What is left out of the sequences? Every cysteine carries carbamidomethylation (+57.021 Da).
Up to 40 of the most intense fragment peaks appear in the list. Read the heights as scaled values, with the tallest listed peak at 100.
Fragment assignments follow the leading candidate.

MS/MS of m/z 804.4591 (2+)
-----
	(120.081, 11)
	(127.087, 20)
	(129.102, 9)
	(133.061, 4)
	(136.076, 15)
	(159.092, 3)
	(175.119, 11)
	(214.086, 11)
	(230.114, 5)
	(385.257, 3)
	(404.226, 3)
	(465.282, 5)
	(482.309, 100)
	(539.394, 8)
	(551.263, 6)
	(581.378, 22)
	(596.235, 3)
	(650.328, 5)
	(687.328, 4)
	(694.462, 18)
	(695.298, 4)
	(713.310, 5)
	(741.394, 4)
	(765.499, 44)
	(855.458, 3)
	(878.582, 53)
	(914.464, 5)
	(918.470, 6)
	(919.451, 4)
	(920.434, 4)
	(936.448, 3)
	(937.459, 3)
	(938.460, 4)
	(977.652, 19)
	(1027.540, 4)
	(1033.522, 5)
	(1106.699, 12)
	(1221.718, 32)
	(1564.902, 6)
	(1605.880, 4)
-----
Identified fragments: {"175.119": "y1", "385.257": "y3", "465.282": "y4-NH3", "482.309": "y4", "581.378": "y5", "694.462": "y6", "713.310": "b7-NH3", "765.499": "y7", "878.582": "y8", "914.464": "b9", "977.652": "y9", "1027.540": "b10", "1106.699": "y10", "1221.718": "y11"}
Leading candidate: ASGK[Carbamyl]DEVIALVPPIR
Confidence: probable
PTMs: carbamylation on K4
Molecular formula: C71H122N20O22
Backbone bonds with an ion: 10 of 14
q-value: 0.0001
Measured neutral mass: 1606.904 Da
Order taken from the database: A1-K4, P13-I14

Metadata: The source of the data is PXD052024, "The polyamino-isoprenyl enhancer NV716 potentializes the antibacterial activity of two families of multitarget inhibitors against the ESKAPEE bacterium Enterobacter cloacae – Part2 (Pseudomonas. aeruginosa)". This sample is of Pseudomonas aeruginosa BWHPSA046 origin. The sample: strain: PAO1; material: total cell lysate; extract: streptavidin enrichment of desthiobiotin-clicked proteins. Digestion of the proteins employed trypsin. The data come from Q Exactive Plus. Note that fragments of known charge are reported as if singly charged.